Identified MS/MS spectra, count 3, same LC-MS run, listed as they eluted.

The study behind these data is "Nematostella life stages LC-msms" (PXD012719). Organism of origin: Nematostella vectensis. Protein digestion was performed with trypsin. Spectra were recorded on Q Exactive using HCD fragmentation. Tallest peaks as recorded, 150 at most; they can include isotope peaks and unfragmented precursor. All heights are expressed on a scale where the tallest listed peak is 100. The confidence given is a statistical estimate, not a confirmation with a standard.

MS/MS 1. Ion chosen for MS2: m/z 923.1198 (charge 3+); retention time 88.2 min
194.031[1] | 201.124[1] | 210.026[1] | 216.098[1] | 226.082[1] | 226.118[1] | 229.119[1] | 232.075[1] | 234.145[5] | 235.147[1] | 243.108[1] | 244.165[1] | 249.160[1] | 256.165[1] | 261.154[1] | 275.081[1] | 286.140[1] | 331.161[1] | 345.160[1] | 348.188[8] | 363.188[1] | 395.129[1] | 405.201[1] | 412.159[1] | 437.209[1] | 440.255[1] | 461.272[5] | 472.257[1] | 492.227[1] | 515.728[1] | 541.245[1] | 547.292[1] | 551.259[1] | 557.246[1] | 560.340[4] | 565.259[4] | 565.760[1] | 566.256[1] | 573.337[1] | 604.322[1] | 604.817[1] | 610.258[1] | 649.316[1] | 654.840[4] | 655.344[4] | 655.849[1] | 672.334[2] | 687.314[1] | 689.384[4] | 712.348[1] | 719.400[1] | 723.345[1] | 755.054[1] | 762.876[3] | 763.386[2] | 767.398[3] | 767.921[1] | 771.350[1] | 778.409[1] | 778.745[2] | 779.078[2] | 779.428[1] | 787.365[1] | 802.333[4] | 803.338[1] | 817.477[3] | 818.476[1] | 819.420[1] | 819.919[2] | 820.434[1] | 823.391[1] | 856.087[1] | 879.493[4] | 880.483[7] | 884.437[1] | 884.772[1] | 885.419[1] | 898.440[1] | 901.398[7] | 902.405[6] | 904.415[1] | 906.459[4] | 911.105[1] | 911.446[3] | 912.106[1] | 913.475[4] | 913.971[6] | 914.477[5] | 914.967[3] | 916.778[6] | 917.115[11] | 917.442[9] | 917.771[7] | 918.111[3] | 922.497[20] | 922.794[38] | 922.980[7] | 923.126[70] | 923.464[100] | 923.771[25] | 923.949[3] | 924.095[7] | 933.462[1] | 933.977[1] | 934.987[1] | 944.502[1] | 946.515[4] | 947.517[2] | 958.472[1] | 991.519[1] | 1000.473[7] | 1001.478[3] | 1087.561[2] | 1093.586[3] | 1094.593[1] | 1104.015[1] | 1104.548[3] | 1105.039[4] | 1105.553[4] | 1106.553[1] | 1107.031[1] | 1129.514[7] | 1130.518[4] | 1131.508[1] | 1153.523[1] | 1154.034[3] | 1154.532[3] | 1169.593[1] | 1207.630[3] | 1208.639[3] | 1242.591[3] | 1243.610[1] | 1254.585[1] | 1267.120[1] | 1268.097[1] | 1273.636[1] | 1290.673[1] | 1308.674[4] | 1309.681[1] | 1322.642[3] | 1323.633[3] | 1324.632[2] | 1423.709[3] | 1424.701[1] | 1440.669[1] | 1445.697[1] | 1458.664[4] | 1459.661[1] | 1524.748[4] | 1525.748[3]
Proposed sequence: GGSGGNKEDVVELTDTNFEKEVLNSK isolated at M+1
Confidence: confident
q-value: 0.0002 | Source protein: protein disulfide-isomerase (NEMVEDRAFT_v1g117546, A7SGL1)
Annotation:
| m/z | ion |
|---|---|
| 917.115 | prec-NH3^3 |
| 917.442 | prec-NH3^3 13C |
| 348.188 | y3 |
| 1000.473 | b11 |
| 917.771 | prec-NH3^3 13C2 |
| 1129.514 | b12 |
| 901.398 | b10 |
| 902.405 | b10 13C |
| 916.778 | prec-H2O^3 |
| 234.145 | y2 |
| 461.272 | y4 |
| 946.515 | y8 |
| 565.259 | b12^2 |
| 654.840 | y11^2 |
| 1524.748 | y13 |
| 1130.518 | b12 13C |
| 560.340 | y5 |
| 1458.664 | b15 |
| 802.333 | b9 |
| 689.384 | y6 |
| 1308.674 | y11 |
| 655.344 | y11^2 13C |
| 1525.748 | y13 13C |
| 817.477 | y7 |
| 1423.709 | y12 |
| 1001.478 | b11 13C |
| 918.111 | prec-NH3^3 13C3 |
| 1093.586 | y9 |
| 1207.630 | y10 |
| 1154.532 | b22^2 13C2 |
| 762.876 | y13^2 |
| 1208.639 | y10 13C |
| 1242.591 | b13 |
| 1154.034 | b22^2 13C |
| 672.334 | b14^2 |
| 819.919 | y14^2 13C |
| 947.517 | y8 13C |
| 1267.120 | b24^2 |
| 819.420 | y14^2 |
| 1424.701 | y12 13C |
| 331.161 | y3-NH3 |
| 1440.669 | b15-H2O |
| 604.322 | y10^2 |
| 565.760 | b12^2 13C |
| 1104.015 | b21^2 |
| 492.227 | b11-NH3^2 |
| 1309.681 | y11 13C |
| 1153.523 | b22^2 |
| 1290.673 | y11-H2O |
| 687.314 | b8 |
| 712.348 | y12^2 |
| 412.159 | b6-H2O |
| 933.462 | y16^2 |
| 1094.593 | y9 13C |
| 655.849 | y11^2 13C2 |
| 229.119 | internal VE |
| 1459.661 | b15 13C |
| 771.350 | b16-H2O^2 |
| 547.292 | y9^2 |
| 216.098 | internal TN |
| 818.476 | y7 13C |
| 884.772 | y24^3 |
| 235.147 | y2 13C |
| 803.338 | b9 13C |
| 541.245 | b7-NH3 |
| 201.124 | internal VE-CO |

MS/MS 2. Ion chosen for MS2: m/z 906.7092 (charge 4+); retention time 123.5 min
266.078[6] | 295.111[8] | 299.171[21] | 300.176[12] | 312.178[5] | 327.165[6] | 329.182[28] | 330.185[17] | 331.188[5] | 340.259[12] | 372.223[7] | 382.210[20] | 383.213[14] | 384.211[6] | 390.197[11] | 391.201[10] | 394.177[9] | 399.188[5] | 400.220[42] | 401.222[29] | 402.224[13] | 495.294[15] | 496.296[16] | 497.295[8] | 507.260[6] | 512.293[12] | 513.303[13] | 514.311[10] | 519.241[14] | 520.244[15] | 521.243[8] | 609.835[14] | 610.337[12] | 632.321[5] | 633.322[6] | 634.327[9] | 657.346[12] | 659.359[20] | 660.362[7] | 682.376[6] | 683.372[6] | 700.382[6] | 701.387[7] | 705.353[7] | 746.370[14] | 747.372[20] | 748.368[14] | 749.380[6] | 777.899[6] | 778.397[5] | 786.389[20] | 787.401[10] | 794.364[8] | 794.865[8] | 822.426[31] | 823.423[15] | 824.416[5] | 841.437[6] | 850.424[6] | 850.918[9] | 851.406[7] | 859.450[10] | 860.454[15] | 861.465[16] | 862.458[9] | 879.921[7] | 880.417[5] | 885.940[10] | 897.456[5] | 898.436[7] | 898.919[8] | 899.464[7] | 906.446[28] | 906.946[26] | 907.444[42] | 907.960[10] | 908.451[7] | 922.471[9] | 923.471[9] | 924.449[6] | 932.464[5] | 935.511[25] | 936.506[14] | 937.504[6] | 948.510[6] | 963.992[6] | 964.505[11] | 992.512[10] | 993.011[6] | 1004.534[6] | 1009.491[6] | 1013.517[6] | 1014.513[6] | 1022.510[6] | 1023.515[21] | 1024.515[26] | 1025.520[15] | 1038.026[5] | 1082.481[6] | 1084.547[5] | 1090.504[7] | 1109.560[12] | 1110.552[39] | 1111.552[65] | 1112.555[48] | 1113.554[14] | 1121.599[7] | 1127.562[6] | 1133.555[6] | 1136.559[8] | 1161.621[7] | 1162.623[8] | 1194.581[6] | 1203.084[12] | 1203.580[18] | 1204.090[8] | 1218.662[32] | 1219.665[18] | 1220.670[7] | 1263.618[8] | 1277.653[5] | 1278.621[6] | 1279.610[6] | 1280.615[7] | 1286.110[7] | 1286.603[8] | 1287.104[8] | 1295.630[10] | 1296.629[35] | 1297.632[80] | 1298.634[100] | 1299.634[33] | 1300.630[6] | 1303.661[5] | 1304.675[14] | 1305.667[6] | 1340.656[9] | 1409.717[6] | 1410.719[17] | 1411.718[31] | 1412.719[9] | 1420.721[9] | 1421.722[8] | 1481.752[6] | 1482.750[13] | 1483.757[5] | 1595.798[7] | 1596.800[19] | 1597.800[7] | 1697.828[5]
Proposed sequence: ILIVDWDIHHGNGTQNLFESDPSVLYFSLHR isolated at M+1
Confidence: fairly confident
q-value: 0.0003 | Source protein: Histone deacetylase domain-containing protein (NEMVEDRAFT_v1g11424, A7SSG8)
Annotation:
| m/z | ion |
|---|---|
| 1218.662 | y10 |
| 822.426 | y6 |
| 935.511 | y7 |
| 659.359 | y5 |
| 1219.665 | y10 13C |
| 1203.580 | b21^2 13C |
| 823.423 | y6 13C |
| 936.506 | y7 13C |
| 609.835 | y10^2 |
| 610.337 | y10^2 13C |
| 1203.084 | b21^2 |
| 512.293 | y4 |
| 340.259 | b3 |
| 1420.721 | y12 |
| 850.918 | b15^2 13C |
| 1204.090 | b21^2 13C2 |
| 1421.722 | y12 13C |
| 1287.104 | b23-H2O^2 13C2 |
| 1136.559 | b20-H2O^2 |
| 1286.603 | b23-H2O^2 13C |
| 1220.670 | y10 13C2 |
| 660.362 | y5 13C |
| 1286.110 | b23-H2O^2 |
| 898.436 | b16-H2O^2 |
| 1121.599 | y9 |
| 850.424 | b15^2 |
| 963.992 | b17^2 |
| 937.504 | y7 13C2 |
| 312.178 | y2 |

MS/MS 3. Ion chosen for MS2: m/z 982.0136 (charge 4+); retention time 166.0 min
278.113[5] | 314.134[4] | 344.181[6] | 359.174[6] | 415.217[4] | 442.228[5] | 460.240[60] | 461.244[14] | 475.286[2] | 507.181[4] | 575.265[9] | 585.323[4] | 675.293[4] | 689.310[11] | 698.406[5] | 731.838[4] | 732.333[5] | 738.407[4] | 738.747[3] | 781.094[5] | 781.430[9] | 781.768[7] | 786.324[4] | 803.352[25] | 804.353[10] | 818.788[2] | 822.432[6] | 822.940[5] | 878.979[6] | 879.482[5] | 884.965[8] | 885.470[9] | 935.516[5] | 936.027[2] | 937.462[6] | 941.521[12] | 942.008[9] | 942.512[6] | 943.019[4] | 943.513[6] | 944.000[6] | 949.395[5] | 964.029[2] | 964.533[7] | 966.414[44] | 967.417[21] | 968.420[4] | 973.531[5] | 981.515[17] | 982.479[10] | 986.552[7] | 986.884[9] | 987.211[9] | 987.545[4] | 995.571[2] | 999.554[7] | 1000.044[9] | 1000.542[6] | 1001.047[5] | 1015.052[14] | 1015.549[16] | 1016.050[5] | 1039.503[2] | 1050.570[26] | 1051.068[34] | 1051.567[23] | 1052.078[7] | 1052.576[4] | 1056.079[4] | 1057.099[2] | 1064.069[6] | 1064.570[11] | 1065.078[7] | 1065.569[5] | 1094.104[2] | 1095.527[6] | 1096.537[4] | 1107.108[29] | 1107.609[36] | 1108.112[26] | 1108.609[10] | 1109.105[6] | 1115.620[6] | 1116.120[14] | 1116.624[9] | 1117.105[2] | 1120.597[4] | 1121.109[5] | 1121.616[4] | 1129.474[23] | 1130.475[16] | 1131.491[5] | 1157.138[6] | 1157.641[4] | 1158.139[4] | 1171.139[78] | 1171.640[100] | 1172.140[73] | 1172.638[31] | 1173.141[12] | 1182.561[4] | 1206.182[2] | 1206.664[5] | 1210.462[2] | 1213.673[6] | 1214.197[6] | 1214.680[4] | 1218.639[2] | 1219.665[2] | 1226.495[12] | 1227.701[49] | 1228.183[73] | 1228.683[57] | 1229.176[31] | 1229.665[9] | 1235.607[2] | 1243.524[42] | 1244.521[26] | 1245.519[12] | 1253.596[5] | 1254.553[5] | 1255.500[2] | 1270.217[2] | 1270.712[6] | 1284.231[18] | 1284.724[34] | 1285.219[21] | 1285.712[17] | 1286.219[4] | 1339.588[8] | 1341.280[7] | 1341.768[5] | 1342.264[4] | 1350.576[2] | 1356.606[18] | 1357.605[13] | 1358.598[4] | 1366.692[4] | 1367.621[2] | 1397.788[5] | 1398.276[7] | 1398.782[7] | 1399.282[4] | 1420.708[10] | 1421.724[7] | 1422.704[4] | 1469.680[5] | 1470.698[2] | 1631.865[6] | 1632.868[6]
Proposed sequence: TLEAGLIPFRDFASLHLFALQLLINYYNNDPDTK isolated at M+2
Confidence: confident
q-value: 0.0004 | Source protein: Uncharacterized protein (NEMVEDRAFT_v1g247512, A7SUN8)
Annotation:
| m/z | ion |
|---|---|
| 1171.640 | b21^2 13C |
| 1171.139 | b21^2 |
| 1172.140 | b21^2 13C2 |
| 460.240 | y4 |
| 966.414 | y8 |
| 1243.524 | y10 |
| 1107.609 | b20^2 13C |
| 1051.068 | b19^2 13C |
| 1284.724 | b23^2 13C |
| 1172.638 | b21^2 13C3 |
| 1107.108 | b20^2 |
| 1050.570 | b19^2 |
| 1108.112 | b20^2 13C2 |
| 1244.521 | y10 13C |
| 803.352 | y7 |
| 1051.567 | b19^2 13C2 |
| 1129.474 | y9 |
| 967.417 | y8 13C |
| 1285.219 | b23^2 13C2 |
| 1356.606 | y11 |
| 1284.231 | b23^2 |
| 1285.712 | b23^2 13C3 |
| 981.515 | prec^4 |
| 1015.549 | b18^2 13C |
| 1130.475 | y9 13C |
| 1015.052 | b18^2 |
| 461.244 | y4 13C |
| 1357.605 | y11 13C |
| 1226.495 | y10-NH3 |
| 941.521 | b17^2 |
| 1245.519 | y10 13C2 |
| 689.310 | y6 |
| 804.353 | y7 13C |
| 1108.609 | b20^2 13C3 |
| 781.430 | b21^3 13C |
| 885.470 | b16^2 13C |
| 575.265 | y5 |
| 987.211 | b26^3 13C2 |
| 986.884 | b26^3 13C |
| 1339.588 | y11-NH3 |
| 884.965 | b16^2 |
| 986.552 | b26^3 |
| 781.768 | b21^3 13C2 |
| 344.181 | b3 |
| 1632.868 | b15 13C |
| 1631.865 | b15 |
| 1016.050 | b18^2 13C2 |
| 1469.680 | y12 |
| 278.113 | internal NY |
| 442.228 | y4-H2O |
| 949.395 | y8-NH3 |
| 1397.788 | b25^2 |
| 781.094 | b21^3 |
| 698.406 | b7 |
| 585.323 | b6 |
| 786.324 | y7-NH3 |
| 507.181 | internal YNND |
| 987.545 | b26^3 13C3 |
| 968.420 | y8 13C2 |
| 314.134 | internal PDT |
| 738.407 | b20^3 |
| 1358.598 | y11 13C2 |
| 415.217 | b4 |
| 738.747 | b20^3 13C |
| 818.788 | b22^3 |